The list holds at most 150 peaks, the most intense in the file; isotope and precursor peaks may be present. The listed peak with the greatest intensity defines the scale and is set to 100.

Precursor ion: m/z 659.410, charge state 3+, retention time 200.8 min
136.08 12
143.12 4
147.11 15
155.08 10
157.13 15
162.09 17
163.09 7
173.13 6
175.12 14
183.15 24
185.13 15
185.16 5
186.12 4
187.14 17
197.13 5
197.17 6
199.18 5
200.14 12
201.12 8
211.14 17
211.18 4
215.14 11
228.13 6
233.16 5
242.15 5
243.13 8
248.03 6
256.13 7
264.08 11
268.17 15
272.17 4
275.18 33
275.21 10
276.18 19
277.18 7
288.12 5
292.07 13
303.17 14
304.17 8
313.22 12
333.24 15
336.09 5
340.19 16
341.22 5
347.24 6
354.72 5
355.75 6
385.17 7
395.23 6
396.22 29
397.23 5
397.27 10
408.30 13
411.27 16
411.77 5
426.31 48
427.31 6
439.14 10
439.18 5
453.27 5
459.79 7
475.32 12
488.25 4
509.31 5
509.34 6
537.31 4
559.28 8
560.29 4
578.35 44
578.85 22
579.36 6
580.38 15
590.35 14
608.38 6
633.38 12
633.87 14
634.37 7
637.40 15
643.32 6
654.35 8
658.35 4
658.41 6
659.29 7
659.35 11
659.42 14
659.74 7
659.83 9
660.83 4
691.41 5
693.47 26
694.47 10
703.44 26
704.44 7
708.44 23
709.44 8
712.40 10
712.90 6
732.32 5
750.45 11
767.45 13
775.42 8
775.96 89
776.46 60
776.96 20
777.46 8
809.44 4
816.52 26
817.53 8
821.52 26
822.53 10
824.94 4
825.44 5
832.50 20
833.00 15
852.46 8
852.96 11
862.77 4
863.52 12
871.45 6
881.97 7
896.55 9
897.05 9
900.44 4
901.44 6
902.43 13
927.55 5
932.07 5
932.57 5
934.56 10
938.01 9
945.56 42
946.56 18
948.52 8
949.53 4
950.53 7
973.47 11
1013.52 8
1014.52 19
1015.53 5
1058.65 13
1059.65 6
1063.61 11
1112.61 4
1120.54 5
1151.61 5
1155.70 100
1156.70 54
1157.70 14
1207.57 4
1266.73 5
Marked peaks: 147.11 (y1) | 155.08 (internal PG) | 157.13 (a2) | 173.13 (internal SI-CO) | 183.15 (internal LP-CO) | 185.13 (b2) | 200.14 (internal AK) | 201.12 (internal SI) | 211.14 (internal LP) | 215.14 (internal LE-CO) | 242.15 (internal IQ) | 243.13 (internal LE) | 268.17 (internal LPG) | 275.21 (y2) | 313.22 (b3) | 340.19 (internal PLE) | 347.24 (b7++) | 396.22 (internal PGIQ) | 397.23 (internal PGIQ isotope) | 408.30 (b4-H2O) | 411.27 (b8++) | 411.77 (b8++ isotope) | 426.31 (b4) | 427.31 (b4 isotope) | 453.27 (internal PLEI) | 459.79 (b9++) | 475.32 (y4) | 578.35 (y10++) | 578.85 (y10++ isotope) | 579.36 (y10++ 2nd isotope) | 580.38 (b6) | 590.35 (y5) | 633.38 (y11-H2O++) | 633.87 (y11-NH3++) | 634.37 (y11-NH3++ isotope) | 637.40 (b12++) | 693.47 (b7) | 694.47 (b7 isotope) | 703.44 (y6) | 704.44 (y6 isotope) | 767.45 (y14-NH3++) | 775.96 (y14++) | 776.46 (y14++ isotope) | 776.96 (y14++ 2nd isotope) | 777.46 (y14++ 3rd isotope) | 816.52 (y7) | 817.53 (y7 isotope) | 821.52 (b8) | 822.53 (b8 isotope) | 832.50 (y15++) | 833.00 (y15++ isotope) | 896.55 (y16++) | 897.05 (y16++ isotope) | 927.55 (y8-H2O) | 932.07 (y17++) | 932.57 (y17++ isotope) | 945.56 (y8) | 946.56 (y8 isotope) | 1058.65 (y9) | 1059.65 (y9 isotope) | 1155.70 (y10) | 1156.70 (y10 isotope) | 1157.70 (y10 2nd isotope) | 1266.73 (y11-NH3)
Hits:
#1 IAKLPGIQPLEILDSIKK, firm, 99%
Formula: C92H162N22O25 | Bonds covered: 15 of 17 | Protein: E1 ubiquitin-activating enzyme (Uba1, Q8T0L3) | Protein positions: 811-828 | Order taken from the database: P5-G6, S15-I16

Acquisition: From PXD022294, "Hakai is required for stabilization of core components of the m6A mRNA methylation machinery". Origin (species): Drosophila melanogaster. Recorded for this sample: strain: S2R+; material: cells; genotype: control knockdown (lacZ dsRNA). The protease here was trypsin. The fragmentation method was HCD, and the measurements were made on Q Exactive Plus.